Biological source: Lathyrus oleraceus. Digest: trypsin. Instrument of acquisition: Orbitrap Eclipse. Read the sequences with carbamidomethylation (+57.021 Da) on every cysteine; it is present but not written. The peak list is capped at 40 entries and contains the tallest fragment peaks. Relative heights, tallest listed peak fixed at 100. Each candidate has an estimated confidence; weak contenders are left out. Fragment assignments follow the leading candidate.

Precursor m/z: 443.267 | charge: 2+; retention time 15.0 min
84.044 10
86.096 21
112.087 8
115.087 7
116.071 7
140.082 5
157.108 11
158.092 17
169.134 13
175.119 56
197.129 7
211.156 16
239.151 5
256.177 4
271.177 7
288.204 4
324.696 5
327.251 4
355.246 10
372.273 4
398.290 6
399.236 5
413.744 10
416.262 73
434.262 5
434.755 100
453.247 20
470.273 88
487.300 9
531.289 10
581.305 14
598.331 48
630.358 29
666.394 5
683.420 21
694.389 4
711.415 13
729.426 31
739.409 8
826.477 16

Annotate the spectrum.
ion	m/z
imm. Q-NH3	84.044
imm. L/I	86.096
imm. R-NH3	112.087
y1-H2O	157.108
y1-NH3	158.092
y1	175.119
b2-NH3	239.151
b2	256.177
y2-NH3	271.177
y2	288.204
a3	327.251
b3	355.246
y3-NH3	399.236
y3	416.262
prec-H2O++	434.262
prec-NH3++	434.755
b4-NH3	453.247
b4	470.273
y4	531.289
b5-NH3	581.305
b5	598.331
y5	630.358
a6	683.420
b6-NH3	694.389
b6	711.415
y6	729.426

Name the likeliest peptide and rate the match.
RVVDQIR
Posterior probability: 0.99
Runners-up: -

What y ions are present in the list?
y1, y2, y3, y4, y5 and y6.

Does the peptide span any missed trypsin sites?
Cleavage was missed after R1, for a total of 1.

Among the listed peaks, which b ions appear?
b2, b3, b4, b5 and b6.